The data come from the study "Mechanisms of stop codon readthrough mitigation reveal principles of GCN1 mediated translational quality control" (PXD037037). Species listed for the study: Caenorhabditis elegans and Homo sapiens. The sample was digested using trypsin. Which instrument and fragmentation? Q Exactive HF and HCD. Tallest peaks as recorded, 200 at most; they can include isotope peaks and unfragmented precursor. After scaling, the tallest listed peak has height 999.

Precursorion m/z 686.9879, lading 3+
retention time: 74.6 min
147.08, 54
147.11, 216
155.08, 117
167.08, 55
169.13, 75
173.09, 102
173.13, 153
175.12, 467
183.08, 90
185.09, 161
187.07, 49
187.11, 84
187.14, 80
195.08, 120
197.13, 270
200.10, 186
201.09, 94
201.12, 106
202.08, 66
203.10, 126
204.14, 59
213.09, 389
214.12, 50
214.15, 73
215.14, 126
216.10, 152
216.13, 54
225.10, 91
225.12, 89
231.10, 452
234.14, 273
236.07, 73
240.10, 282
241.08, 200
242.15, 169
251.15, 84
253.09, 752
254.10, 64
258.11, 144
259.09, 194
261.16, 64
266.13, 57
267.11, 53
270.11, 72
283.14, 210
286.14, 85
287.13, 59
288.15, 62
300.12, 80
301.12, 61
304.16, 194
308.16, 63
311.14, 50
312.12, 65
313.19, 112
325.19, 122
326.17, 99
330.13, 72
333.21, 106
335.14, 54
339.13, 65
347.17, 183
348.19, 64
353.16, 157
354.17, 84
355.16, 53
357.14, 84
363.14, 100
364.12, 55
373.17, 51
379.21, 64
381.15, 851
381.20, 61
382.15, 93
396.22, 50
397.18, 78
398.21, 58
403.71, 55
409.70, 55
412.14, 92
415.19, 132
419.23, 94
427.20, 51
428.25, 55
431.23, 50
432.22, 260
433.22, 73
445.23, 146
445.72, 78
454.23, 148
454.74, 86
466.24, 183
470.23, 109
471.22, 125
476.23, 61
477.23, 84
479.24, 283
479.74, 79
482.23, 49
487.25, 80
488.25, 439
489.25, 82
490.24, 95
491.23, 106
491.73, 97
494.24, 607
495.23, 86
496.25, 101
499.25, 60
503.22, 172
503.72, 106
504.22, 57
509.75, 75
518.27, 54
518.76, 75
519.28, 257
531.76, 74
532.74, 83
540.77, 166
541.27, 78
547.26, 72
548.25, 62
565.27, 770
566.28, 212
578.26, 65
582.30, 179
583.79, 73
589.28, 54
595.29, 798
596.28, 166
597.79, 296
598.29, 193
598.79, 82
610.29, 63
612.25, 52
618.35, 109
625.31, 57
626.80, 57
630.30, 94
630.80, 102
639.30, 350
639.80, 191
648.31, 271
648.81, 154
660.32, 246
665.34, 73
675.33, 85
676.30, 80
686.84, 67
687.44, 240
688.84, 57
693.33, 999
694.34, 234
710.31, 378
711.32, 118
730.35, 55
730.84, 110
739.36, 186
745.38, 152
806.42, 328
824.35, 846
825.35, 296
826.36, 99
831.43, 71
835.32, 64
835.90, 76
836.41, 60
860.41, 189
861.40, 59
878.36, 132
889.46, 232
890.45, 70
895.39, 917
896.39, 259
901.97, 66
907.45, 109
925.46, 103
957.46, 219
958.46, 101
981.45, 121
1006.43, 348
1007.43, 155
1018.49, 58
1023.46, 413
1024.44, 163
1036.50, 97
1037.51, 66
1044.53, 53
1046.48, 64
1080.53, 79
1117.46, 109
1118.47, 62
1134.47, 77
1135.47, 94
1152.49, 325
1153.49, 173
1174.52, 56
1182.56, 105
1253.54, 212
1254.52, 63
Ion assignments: b6 at 693.33, y7 at 895.39, b3 at 381.15, y6 at 824.35, y4 at 595.29, b5 at 565.27, b2 at 253.09, b4 at 494.24, y1 at 175.12, int(TE) at 231.10, y8 at 1023.46, int(TE-H2O) at 213.09, y5 at 710.31, y8-NH3 at 1006.43, b7 at 806.42, y9 at 1152.49, int(EQ-H2O) at 240.10, int(LT-H2O) at 197.13, y3 at 432.22, y7 isotope at 896.39, b6 isotope at 694.34, b8-H2O at 889.46, y10 at 1253.54, b5 isotope at 566.28, b5++ at 283.14, y2 at 304.16, int(AQ) at 200.10, b6++ at 347.17, a4 at 466.24, y9 isotope at 1153.49, y8-H2O++ at 503.22, int(QI) at 242.15, y4 isotope at 596.28, a3 at 353.16, y8-NH3 isotope at 1007.43, b8++ at 454.23, b8-H2O++ at 445.23, int(EQ) at 258.11, y7-NH3 at 878.36, y3-NH3 at 415.19, int(TE-CO) at 203.10, int(LT) at 215.14, y5 isotope at 711.32, int(QIA) at 313.19, b8 at 907.45, y8-H2O++ isotope at 503.72, b3-H2O at 363.14, b9 at 1036.50, y9-NH3 at 1135.47, b3 isotope at 382.15, a2 at 225.10, b8++ isotope at 454.74, b12++ at 675.33, int(LT-CO) at 187.14, b6-NH3 at 676.30, b8-NH3++ at 445.72, y9-H2O at 1134.47, b9-H2O++ at 509.75, b9++ at 518.76, int(QI-CO) at 214.15, b5-H2O at 547.26, b8-NH3 at 890.45, b9 isotope at 1037.51, y4-NH3 at 578.26, b2 isotope at 254.10, int(HQI) at 379.21, b5-NH3 at 548.25, b4-H2O at 476.23, y2-NH3 at 287.13, b9-H2O at 1018.49, int(HQ) at 266.13, b3-NH3 at 364.12, b7++ at 403.71
Sequence: DHQIAQLTEQANDYQER
Estimated confidence: high
Modifications: none
Formula: C85H131N27O33
Monoisotopic mass: 2057.9403 Da
Matched intensity: 56%
Protein: DUF4476 domain-containing protein (CELE_R148.3, Q8ITY8)
Position in protein: 628-644
Measured neutral mass: 2057.942 Da
Probably mixed in: EELQQLHEQGSYVGEVSK, 3+, precursor 687.34. Ions: y1 at 147.11, y2 at 234.14, b2 at 259.09, y3 at 333.21, y5 at 519.28, y6 at 618.35, y11 at 1182.56